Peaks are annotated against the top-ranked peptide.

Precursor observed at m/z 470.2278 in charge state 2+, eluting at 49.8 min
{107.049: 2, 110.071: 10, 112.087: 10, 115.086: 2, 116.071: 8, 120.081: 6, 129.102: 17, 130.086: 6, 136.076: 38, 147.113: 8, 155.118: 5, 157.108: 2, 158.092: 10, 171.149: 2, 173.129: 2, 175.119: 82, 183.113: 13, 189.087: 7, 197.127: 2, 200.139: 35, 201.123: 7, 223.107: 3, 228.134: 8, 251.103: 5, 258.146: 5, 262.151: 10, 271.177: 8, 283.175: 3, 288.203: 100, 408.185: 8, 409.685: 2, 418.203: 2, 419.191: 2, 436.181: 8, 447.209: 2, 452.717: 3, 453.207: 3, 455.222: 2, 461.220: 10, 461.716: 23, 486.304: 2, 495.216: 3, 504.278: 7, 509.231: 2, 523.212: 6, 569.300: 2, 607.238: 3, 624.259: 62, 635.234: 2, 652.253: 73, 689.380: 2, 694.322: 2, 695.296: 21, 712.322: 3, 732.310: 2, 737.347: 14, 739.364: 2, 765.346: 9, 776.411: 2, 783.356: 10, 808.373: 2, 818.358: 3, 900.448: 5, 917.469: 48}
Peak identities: 175.12 y1 +R | 288.20 y2 +I | 504.28 y4 +SE | 712.32 y6 +GE[Cation:Na] | 228.13 b2 +NL | 436.18 b4 +GE[Cation:Na] | 523.21 b5 +S | 652.25 b6 +E | 765.35 b7 +I | 157.11 y1-H2O | 158.09 y1-NH3 | 271.18 y2-NH3 | 695.30 y6-NH3 | 808.37 y7-NH3 | 635.23 b6-NH3 | 200.14 a2 | 408.19 a4 | 495.22 a5 | 624.26 a6 | 737.35 a7 | 461.22 precursor-H2O(2+) | 461.72 precursor-NH3(2+) | 112.09 Imm-R-NH3
Proposed peptide: NLGESEIR + a sodium ion in place of a proton (+21.982 Da) (site open)
Probability correct: 90%
Close rivals: none in contention
Taxon: Homo sapiens

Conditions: organism=Homo sapiens. The study screens for proteins that interact with the proteasome in human HCT116 cells. Cells with an endogenous PSMD6-EGFP-3xFLAG knock-in and untagged wild-type cells were formaldehyde cross-linked, and proteasome complexes were affinity-purified with anti-FLAG beads for LC-MS/MS, with wild type as the background control. Sample details: strain: HCT116; material: cells; genotype: PSMD6-EGFP-3xFLAG knock-in (homozygous); treatment: formaldehyde cross-linking 0.2%; extract: anti-FLAG pull-down, FLAG peptide elution. Protein digestion was performed with trypsin. Spectra were recorded on Q Exactive using HCD fragmentation.